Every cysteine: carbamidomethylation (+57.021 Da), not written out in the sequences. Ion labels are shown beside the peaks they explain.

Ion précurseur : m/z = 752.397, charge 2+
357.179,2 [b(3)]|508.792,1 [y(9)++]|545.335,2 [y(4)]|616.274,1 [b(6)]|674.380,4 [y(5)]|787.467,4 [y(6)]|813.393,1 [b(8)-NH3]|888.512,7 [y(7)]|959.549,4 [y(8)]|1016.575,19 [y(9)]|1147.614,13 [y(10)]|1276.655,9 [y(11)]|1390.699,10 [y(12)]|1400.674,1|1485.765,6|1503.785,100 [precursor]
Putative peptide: LNEMGATLEELKR [very high]
Modifications: none; Molecular formula: C63H110N18O22S; Observed mass: 1502.779 Da; Order not shown by the fragments: E10-R13

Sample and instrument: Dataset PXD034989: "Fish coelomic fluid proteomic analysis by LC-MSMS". Sample details: organism: Oncorhynchus mykiss. Proteins were digested with trypsin. The data come from timsTOF Pro.